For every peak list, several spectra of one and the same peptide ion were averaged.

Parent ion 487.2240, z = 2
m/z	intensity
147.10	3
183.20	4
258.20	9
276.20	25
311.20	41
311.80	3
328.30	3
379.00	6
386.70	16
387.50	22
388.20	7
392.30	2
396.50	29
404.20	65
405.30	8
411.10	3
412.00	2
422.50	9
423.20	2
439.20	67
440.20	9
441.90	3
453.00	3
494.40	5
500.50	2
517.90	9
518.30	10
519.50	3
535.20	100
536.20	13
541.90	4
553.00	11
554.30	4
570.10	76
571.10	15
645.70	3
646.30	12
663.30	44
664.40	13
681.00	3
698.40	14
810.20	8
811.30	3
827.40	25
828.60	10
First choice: Q[Gln->pyro-Glu]AQQMQEK (very high, 99%)
Modified residues: cyclisation to pyroglutamate on Q1; Calculated monoisotopic mass: 972.4335 Da; Intensity explained: 83%; Bonds covered: 6 of 7; From protein: Nucleoid-associated protein YbaB (ybaB, P0A8B5); Residues: 13-20; Taxon: Escherichia coli
Assignments:
m/z 147.10: y1
m/z 183.20: b2
m/z 258.20: y2-18
m/z 276.20: y2
m/z 311.20: b3
m/z 396.50: y6^2
m/z 404.20: y3
m/z 405.30: y3 13C
m/z 439.20: b4
m/z 440.20: b4 13C
m/z 518.30: y4-17
m/z 535.20: y4
m/z 536.20: y4 13C
m/z 570.10: b5
m/z 571.10: b5 13C
m/z 646.30: y5-17
m/z 663.30: y5
m/z 664.40: y5 13C
m/z 698.40: b6
m/z 810.20: b7-17
m/z 811.30: b7-17 13C
m/z 827.40: b7
m/z 828.60: b7 13C

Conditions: Sample organism: Escherichia coli. Fragmentation: CID. Fragment tolerance: 0.5 m/z.